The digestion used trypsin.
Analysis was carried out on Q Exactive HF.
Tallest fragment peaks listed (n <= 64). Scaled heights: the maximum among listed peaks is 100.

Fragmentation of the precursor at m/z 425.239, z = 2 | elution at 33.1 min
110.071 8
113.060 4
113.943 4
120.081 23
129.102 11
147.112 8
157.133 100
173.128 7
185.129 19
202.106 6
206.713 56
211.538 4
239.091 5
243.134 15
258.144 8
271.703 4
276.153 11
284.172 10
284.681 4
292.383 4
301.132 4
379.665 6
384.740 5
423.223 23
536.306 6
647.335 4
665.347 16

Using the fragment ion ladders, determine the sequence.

The uncharged mass of the precursor at m/z 425.239 (2+) is 848.463 Da.

y series, C-terminal residue first, counted from water plus a proton (19.018):
y1 147.112: +128.094 = K
y2 276.153: +129.041 = E
y3 423.223: +147.070 = F
y4 536.306: +113.083 = L/I
y5 665.347: +129.041 = E
Remaining mass between the last y ion and MH+: 184.12 = a mass that would fit A + L/I

That gives [gap 184.12]ELFEK; these steps do not settle the rest. L is written for L/I.

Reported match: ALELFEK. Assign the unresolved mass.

Gap 184.12 -> AL (184.121)
Whole peptide: calculated 848.464 Da, measured 848.463.

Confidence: 0.99
Peak assignments:
- Imm-F, 120.08
- y1-H2O, 129.10
- y1, 147.11
- a2, 157.13
- b2, 185.13
- int LE, 243.13
- y2-H2O, 258.14
- y2, 276.15
- y3, 423.22
- y4, 536.31
- y5-H2O, 647.34
- y5, 665.35